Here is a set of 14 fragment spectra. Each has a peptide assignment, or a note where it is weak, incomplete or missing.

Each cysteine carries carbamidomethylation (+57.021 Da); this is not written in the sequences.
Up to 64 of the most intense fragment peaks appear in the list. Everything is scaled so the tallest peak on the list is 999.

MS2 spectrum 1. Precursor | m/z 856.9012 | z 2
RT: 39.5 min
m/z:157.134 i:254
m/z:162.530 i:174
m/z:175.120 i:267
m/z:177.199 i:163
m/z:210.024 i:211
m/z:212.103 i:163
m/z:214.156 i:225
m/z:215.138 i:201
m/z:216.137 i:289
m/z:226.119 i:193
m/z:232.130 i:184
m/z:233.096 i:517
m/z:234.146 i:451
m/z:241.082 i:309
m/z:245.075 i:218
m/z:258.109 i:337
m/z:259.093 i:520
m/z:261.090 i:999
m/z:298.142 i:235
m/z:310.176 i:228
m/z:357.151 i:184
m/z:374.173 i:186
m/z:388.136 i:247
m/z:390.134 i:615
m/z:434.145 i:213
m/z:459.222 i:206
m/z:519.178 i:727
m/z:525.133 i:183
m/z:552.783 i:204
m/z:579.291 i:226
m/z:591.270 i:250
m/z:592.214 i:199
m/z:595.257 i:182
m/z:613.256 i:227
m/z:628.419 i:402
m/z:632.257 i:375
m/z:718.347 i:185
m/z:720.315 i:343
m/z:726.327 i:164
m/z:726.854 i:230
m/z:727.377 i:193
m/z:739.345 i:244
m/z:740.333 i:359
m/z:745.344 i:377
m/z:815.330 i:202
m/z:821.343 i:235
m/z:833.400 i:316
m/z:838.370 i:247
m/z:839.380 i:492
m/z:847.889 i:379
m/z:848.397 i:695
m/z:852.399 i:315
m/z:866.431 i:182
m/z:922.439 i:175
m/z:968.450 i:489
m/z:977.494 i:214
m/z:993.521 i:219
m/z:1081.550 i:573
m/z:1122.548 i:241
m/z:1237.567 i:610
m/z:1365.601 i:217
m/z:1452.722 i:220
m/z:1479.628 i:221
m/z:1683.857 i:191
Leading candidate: none found

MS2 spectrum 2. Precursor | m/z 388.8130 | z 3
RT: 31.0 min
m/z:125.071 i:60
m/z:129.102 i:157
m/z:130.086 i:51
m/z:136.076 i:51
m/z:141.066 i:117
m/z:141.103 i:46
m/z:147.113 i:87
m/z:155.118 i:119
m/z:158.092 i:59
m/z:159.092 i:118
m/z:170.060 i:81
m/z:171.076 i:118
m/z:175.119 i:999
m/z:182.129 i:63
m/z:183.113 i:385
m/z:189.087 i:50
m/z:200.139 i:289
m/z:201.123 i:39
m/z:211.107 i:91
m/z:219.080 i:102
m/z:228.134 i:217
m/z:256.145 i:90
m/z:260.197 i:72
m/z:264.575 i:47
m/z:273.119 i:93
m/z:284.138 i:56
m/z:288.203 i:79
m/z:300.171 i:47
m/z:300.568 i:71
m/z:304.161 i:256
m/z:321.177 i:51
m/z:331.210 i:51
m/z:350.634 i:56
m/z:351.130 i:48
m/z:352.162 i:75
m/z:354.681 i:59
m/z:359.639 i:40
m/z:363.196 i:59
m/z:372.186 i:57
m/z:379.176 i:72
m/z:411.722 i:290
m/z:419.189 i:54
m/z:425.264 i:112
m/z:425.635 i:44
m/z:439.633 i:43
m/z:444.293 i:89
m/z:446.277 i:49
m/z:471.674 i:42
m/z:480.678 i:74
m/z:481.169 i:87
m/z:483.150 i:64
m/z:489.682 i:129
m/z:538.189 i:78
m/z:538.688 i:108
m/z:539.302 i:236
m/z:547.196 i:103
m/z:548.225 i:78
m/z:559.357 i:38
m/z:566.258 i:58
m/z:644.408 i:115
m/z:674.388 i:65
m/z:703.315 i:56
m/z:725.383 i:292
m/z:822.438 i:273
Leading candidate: ADMEDLMSSK with a calcium ion in place of two protons (+37.947 Da); the site is not settled (prob. 0.40)
Ions assigned:
y1-H2O	129.102
y1-NH3	130.086
y1	147.113
y3	321.177
y6-H2O(2+)	350.634
y6-NH3(2+)	351.130
y6(2+)	359.639
y8-H2O(2+)	480.678
y8-NH3(2+)	481.169
y8(2+)	489.682
y9-H2O(2+)	538.189
y9-NH3(2+)	538.688
y9(2+)	547.196

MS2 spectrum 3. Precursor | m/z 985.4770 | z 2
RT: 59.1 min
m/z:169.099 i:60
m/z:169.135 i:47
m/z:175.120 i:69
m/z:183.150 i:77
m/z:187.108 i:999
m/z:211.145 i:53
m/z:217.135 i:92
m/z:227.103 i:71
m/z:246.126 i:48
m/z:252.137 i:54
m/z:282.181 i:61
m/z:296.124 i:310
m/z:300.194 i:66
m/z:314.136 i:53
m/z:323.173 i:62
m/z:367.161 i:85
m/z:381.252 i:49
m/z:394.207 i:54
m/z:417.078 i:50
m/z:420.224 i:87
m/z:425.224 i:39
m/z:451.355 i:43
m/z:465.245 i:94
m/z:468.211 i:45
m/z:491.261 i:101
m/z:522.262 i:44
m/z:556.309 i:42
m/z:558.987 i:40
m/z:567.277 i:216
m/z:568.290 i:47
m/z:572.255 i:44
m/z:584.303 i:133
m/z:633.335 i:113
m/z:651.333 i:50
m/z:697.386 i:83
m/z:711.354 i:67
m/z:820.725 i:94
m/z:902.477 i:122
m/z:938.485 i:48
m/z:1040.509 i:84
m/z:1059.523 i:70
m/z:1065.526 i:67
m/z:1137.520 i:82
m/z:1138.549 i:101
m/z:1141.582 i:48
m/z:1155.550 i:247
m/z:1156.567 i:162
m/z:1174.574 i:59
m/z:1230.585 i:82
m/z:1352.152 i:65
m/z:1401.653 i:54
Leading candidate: QLENVLDDLDPESAMLPA (prob. 0.90)
Cleavages seen: 5 of 17
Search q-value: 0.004
Ions assigned:
y2	187.108
y3-H2O	282.181
internal PES-H2O	296.124
y3	300.194
internal PES	314.136
b4-NH3	468.211
a5	556.309
b5-NH3	567.277
b5	584.303
b6	697.386
b10	1155.550

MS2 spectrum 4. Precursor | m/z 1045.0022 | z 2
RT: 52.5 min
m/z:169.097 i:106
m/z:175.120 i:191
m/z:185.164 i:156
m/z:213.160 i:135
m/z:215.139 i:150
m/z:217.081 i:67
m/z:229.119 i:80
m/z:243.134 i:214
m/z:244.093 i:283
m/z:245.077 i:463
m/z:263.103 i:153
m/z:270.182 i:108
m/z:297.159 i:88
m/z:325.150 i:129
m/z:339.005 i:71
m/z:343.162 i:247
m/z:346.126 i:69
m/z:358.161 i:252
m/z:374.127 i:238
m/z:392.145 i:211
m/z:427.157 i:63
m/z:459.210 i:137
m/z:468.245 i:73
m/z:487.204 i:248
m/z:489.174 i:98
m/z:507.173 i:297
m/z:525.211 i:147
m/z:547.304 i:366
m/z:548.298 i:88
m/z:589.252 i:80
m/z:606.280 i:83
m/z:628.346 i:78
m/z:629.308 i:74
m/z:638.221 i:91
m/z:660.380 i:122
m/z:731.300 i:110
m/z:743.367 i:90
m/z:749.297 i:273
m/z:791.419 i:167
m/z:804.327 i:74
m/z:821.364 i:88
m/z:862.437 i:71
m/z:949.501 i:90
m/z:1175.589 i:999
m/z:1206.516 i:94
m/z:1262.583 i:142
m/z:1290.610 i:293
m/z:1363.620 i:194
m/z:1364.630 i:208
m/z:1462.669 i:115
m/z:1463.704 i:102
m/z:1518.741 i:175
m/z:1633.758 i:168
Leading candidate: ENVLDDLDPESAMLPAGFR (prob. 0.99)
Cleavages seen: 11 of 18
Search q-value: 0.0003
Ions assigned:
y1	175.120
b2	244.093
b3-H2O	325.150
b3	343.162
y5	547.304
y6	660.380
y7	791.419
y9	949.501
y11	1175.589
y12	1290.610
y14	1518.741
y15	1633.758

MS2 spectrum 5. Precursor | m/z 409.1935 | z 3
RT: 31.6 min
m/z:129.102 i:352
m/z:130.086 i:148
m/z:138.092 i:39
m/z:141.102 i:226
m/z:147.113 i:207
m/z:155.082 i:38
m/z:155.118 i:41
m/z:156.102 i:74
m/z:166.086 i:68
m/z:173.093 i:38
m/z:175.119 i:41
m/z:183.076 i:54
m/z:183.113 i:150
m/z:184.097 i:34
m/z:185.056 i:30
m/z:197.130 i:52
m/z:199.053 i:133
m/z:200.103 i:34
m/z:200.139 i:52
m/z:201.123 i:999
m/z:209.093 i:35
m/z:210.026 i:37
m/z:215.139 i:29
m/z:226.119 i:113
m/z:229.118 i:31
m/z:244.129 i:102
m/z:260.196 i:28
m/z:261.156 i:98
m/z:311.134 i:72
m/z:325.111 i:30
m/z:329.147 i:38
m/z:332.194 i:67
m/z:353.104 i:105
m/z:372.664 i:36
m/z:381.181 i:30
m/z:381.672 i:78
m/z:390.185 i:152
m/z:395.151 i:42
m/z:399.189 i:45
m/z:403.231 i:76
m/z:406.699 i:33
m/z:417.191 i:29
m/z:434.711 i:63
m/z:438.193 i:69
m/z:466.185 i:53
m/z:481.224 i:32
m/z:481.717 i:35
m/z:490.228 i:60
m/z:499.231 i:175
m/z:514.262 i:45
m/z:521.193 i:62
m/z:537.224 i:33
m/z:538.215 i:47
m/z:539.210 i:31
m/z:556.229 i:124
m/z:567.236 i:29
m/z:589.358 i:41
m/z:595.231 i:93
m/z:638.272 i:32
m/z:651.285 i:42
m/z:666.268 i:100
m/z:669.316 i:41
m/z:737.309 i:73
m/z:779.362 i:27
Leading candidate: DLEAQIEAANK with an aluminium ion in place of three protons (+23.958 Da); the site is not settled (prob. 0.90)
Ions assigned:
y1-H2O	129.102
y1-NH3	130.086
y1	147.113
internal AQ	200.103
a2	201.123
b2	229.118
y2-NH3	244.129
y2	261.156
internal EAQ-H2O	311.134
internal EAQ	329.147
y3	332.194
y7-H2O(2+)	390.185
internal QIE[Cation:Al]	395.151
y7(2+)	399.189
y4	403.231
y8(2+)	434.711
internal AQIE[Cation:Al]	466.185
y9-H2O(2+)	490.228
y9(2+)	499.231
y5-H2O	538.215
y5-NH3	539.210
y5	556.229
y6	669.316
y7-H2O	779.362

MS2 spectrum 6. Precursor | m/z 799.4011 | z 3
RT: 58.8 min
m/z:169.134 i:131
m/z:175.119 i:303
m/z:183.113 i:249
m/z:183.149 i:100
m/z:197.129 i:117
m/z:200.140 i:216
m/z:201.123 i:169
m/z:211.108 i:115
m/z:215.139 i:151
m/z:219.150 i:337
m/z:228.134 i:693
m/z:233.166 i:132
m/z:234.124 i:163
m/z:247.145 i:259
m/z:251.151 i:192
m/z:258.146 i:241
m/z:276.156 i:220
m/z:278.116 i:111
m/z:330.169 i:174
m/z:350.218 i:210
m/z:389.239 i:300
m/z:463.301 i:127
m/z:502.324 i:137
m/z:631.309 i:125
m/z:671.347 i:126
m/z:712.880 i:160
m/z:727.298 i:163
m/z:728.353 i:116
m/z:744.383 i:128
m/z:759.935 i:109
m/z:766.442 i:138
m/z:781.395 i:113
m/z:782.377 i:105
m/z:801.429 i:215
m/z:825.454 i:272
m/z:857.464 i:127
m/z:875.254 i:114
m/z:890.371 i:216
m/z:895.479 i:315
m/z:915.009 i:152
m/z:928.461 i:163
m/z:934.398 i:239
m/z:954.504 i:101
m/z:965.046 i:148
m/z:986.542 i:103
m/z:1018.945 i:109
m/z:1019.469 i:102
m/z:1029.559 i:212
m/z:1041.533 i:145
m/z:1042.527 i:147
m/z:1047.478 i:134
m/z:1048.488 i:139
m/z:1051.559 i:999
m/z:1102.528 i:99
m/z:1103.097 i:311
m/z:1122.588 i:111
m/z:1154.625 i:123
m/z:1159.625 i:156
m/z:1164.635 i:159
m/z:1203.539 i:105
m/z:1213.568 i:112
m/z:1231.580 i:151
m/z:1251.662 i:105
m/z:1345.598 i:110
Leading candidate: INFDVTGYIVGANIETYLLEK with an aluminium ion in place of three protons (+23.958 Da); the site is not settled (prob. 0.90)
Ions assigned:
a2	200.140
b2-NH3	211.108
b2	228.134
y2-H2O	258.146
y2	276.156
y3	389.239
y4	502.324
y6	766.442
y7	895.479
b8	934.398
b9	1047.478
b9 13C	1048.488
y9	1122.588
b11	1203.539

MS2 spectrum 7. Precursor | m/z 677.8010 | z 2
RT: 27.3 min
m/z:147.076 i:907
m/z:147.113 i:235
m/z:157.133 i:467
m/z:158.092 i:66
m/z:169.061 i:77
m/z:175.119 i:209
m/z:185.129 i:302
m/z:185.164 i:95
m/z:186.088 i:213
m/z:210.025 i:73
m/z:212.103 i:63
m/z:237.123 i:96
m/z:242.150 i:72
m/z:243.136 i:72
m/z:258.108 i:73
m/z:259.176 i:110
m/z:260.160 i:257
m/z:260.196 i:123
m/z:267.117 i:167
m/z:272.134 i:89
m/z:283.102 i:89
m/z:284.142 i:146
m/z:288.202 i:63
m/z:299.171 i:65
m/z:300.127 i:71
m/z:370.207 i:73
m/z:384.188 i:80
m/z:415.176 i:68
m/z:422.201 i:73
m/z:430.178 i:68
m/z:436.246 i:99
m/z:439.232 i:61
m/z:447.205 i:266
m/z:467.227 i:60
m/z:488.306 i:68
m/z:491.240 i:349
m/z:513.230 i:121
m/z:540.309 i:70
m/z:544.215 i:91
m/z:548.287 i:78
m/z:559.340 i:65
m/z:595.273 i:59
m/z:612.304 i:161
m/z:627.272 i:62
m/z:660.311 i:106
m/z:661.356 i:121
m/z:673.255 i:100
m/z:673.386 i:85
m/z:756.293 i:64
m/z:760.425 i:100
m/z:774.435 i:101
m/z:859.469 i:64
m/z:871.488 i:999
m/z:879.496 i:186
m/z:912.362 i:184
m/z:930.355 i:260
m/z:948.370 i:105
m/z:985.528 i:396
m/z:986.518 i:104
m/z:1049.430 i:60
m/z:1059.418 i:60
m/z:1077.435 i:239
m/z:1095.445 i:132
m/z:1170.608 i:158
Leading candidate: MSSHTETSSFLQ (prob. 0.90)
Cleavages seen: 5 of 11
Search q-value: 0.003
Ions assigned:
y1	147.076
y2-H2O	242.150
y2-NH3	243.136
y2	260.160
b5	544.215
b6	673.255
b7-H2O	756.293
b9-H2O	930.355
b9	948.370
b10-H2O	1077.435
b10	1095.445

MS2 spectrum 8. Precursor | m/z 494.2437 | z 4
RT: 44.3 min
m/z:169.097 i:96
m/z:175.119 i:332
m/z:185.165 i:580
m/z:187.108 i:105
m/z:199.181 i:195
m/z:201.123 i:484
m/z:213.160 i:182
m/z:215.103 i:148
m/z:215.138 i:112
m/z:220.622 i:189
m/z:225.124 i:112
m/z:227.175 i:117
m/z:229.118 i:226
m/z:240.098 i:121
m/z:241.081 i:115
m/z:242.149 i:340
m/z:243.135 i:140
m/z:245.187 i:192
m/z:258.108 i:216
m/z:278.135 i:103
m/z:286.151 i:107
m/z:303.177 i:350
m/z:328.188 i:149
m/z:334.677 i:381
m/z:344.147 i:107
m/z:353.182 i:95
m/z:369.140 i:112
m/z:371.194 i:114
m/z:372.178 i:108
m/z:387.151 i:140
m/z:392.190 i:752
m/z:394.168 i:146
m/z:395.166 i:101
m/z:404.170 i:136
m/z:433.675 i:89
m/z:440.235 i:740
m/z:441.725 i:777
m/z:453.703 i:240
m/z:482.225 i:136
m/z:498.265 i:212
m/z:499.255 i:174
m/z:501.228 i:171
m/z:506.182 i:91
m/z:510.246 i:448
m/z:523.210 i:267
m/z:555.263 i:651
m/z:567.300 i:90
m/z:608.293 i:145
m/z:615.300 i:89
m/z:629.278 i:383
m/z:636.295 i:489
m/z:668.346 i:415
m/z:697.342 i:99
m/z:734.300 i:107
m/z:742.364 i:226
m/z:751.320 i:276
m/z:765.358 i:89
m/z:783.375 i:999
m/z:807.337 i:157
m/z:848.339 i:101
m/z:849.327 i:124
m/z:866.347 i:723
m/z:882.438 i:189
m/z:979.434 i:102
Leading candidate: LQQELDDLLVDLDHQR with an aluminium ion in place of three protons (+23.958 Da); the site is not settled (prob. 0.90)
Ions assigned:
y1	175.119
internal LV-CO	185.165
internal VD-CO	187.108
internal LL-CO	199.181
internal LD-CO	201.123
internal LV	213.160
internal VD	215.103
y3(2+)	220.622
b2-NH3	225.124
internal LL	227.175
internal LD	229.118
b2	242.149
y4(2+)	278.135
y2-NH3	286.151
y2	303.177
internal LVD	328.188
y5(2+)	334.677
internal LDD	344.147
b3-NH3	353.182
y6(2+)	392.190
y3	440.235
y7(2+)	441.725
y8(2+)	498.265
b4-NH3	506.182
b4	523.210
y4	555.263
b5	636.295
y5	668.346
b6-NH3	734.300
b6	751.320
y6-H2O	765.358
y6	783.375
b7-H2O	848.339
b7-NH3	849.327
b7	866.347
y7	882.438
b8	979.434

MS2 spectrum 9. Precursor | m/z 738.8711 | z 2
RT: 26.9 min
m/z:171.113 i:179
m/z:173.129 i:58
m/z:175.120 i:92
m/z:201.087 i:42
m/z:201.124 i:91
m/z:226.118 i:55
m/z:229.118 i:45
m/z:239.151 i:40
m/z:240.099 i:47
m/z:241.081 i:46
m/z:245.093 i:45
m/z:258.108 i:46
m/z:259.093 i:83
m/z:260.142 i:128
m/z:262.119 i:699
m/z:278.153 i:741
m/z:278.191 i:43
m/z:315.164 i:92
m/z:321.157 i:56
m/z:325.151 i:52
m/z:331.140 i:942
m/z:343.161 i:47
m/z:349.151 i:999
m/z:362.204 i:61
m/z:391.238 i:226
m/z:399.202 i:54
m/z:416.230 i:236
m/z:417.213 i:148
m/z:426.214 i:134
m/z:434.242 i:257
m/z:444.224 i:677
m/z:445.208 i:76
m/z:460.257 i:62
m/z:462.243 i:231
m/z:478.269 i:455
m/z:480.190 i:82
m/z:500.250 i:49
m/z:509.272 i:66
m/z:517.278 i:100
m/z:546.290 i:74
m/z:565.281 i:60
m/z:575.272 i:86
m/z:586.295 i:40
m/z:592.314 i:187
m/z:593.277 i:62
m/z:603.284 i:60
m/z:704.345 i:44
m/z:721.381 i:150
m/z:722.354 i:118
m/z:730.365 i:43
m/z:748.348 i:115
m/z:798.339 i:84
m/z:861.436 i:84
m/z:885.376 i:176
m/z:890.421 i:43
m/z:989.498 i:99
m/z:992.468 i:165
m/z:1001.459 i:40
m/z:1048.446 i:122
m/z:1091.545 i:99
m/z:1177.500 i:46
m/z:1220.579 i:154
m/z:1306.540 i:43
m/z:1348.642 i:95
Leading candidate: KQEVMISDLEER (prob. 0.90)
Cleavages seen: 8 of 11
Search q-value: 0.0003
Ions assigned:
y1	175.120
b2-H2O	239.151
y4	546.290
p-NH3(2+)	730.365
y6	748.348
y7	861.436
y8	992.468
y9	1091.545
y10	1220.579
y11	1348.642

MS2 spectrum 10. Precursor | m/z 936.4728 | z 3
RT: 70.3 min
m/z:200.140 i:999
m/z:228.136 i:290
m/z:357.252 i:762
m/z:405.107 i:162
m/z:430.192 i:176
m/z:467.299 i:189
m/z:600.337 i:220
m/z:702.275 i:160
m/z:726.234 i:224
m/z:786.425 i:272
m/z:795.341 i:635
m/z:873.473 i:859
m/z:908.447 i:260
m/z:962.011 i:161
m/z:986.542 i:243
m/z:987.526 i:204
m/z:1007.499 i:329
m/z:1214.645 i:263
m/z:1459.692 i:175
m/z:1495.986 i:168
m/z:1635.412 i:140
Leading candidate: NLSDLIDLVPSLCEDLLSSVDQPLK and an aluminium ion in place of three protons (+23.958 Da), position not fixed by the fragments (prob. 0.40)
Ions assigned:
a2	200.140
b2	228.136
y3	357.252
internal CED	405.107
b4	430.192
y4-H2O	467.299
y5	600.337
internal PSLCED	702.275
y7	786.425
b7	795.341
y8	873.473
b8	908.447
y9	986.542
b9	1007.499
y11	1214.645

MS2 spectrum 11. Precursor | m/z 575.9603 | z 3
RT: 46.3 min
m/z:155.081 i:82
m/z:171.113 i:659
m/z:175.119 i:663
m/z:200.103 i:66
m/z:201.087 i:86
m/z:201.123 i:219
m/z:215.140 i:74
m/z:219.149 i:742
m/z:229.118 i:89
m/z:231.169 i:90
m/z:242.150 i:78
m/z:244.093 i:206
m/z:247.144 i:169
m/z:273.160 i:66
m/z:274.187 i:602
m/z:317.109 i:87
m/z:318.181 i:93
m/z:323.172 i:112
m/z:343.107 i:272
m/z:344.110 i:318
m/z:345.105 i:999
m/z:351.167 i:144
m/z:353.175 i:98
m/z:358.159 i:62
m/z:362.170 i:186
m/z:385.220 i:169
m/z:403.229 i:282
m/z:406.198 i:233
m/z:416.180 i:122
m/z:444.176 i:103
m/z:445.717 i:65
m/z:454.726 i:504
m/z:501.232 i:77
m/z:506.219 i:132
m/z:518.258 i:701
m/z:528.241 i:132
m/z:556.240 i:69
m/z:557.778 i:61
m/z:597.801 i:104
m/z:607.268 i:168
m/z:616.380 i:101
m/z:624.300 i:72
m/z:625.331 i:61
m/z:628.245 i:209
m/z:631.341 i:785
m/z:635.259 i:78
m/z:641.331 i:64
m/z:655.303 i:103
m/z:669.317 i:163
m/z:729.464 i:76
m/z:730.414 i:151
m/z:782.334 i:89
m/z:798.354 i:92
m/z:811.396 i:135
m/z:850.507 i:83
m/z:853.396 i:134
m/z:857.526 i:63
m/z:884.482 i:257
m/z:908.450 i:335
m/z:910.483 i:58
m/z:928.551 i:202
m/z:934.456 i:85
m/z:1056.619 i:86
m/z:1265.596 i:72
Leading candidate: AVFVDLEPTVIDEVR with an aluminium ion in place of three protons (+23.958 Da); the site is not settled (prob. 0.90)
Ions assigned:
b2	171.113
y1	175.119
y2	274.187
b3	318.181
internal IDE	358.159
y3-H2O	385.220
y3	403.229
y4-NH3	501.232
y4	518.258
a5	528.241
b5	556.240
y5	631.341
b6	669.317
y6	730.414
b7	798.354

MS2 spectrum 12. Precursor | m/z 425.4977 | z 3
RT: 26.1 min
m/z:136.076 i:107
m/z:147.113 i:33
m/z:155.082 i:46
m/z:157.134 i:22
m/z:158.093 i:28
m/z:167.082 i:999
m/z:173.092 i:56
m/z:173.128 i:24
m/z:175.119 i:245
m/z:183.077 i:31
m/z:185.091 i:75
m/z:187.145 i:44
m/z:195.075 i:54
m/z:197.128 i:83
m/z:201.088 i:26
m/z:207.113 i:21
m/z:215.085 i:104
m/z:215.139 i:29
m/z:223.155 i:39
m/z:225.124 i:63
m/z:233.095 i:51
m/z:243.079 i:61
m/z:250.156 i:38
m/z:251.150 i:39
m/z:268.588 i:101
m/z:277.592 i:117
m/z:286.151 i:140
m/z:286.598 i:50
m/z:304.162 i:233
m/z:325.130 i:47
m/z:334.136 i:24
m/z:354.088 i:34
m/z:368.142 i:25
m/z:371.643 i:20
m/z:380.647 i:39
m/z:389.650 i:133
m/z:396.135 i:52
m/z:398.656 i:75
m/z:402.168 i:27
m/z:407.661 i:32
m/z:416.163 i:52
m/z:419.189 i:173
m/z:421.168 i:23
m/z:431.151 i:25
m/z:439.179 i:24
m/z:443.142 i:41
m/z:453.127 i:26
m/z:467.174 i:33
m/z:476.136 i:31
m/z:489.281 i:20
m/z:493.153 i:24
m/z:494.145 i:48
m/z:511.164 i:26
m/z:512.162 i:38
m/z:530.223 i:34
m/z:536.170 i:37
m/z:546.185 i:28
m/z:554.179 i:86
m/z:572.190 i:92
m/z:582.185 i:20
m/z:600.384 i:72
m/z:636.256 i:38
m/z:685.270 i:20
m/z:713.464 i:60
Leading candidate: EMEAELEDER with an aluminium ion in place of three protons (+23.958 Da); the site is not settled (prob. 0.90)
Ions assigned:
y1-NH3	158.093
y1	175.119
a2	233.095
b2-H2O	243.079
y4-H2O(2+)	277.592
y2-H2O	286.151
y4(2+)	286.598
y2	304.162
y5-H2O(2+)	334.136
internal ELE[Cation:Al]	396.135
y6-H2O(2+)	398.656
y6(2+)	407.661
y3	419.189
internal AELE[Cation:Al]	467.174
internal ELE[Cation:Al]D	511.164
y4-H2O	554.179
y4	572.190
y5	685.270

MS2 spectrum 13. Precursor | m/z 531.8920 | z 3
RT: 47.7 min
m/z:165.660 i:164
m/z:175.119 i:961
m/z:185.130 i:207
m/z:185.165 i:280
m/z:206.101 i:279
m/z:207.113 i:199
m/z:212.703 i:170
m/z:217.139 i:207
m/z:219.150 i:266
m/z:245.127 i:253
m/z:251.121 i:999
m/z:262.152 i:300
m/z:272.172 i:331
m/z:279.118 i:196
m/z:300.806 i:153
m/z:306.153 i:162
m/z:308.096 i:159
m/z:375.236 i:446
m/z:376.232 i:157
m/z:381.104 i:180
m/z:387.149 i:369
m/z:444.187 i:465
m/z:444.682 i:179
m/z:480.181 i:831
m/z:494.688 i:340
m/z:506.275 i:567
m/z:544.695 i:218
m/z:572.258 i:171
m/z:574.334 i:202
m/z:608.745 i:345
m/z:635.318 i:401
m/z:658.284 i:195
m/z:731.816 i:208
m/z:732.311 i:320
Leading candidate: MFVLDEADEMLSR and a calcium ion in place of two protons (+37.947 Da), position not fixed by the fragments (prob. 0.90)
Ions assigned:
y1	175.119
y2-NH3	245.127
a2	251.121
y2	262.152
b2	279.118
y3	375.236
y8(2+)	494.688
y4	506.275
y10(2+)	608.745
y5	635.318
y11(2+)	658.284
y12(2+)	731.816
y12(2+) 13C	732.311

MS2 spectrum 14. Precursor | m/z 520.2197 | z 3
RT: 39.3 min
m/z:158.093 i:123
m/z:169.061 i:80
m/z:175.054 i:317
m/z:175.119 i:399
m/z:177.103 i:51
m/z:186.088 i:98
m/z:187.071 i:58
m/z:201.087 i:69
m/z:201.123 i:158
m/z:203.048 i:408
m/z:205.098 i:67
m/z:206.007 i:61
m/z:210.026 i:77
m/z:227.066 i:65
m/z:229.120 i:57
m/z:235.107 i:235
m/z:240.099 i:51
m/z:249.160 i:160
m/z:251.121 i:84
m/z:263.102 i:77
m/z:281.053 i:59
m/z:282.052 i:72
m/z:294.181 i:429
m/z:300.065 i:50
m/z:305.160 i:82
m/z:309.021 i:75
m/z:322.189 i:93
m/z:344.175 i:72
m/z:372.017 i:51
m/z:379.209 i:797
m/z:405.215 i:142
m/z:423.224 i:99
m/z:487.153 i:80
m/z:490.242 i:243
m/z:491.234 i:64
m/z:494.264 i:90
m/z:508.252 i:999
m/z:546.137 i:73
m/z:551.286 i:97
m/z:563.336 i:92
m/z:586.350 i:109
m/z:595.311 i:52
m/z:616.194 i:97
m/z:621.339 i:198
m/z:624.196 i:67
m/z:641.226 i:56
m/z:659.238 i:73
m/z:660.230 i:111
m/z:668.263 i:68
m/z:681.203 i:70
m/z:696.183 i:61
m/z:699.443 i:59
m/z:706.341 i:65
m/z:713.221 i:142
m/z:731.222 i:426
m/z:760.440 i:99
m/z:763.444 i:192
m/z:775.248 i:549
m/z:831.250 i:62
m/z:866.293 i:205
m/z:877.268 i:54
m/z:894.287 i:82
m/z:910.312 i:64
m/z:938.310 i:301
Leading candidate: GQGTYEDYLEGFR, carrying an aluminium ion in place of three protons (+23.958 Da) at an undetermined site (prob. 0.90)
Ions assigned:
a2	158.093
b2-NH3	169.061
y1	175.119
internal GF-CO	177.103
b2	186.088
internal EG	187.071
internal GF	205.098
y2-NH3	305.160
y2	322.189
y3	379.209
y4-H2O	490.242
y4	508.252
y5	621.339
b7	775.248
a8	910.312
b8	938.310

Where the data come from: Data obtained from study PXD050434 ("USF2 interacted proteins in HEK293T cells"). This sample is of Homo sapiens origin. Sample details: strain: HEK293T; material: cells; genotype: overexpression of GFP-USF2; treatment: GFP-Trap pull-down (bait GFP-USF2); extract: GFP-Trap eluate. The protein sample was treated with trypsin for digestion. Measured on Orbitrap Exploris 240 (HCD).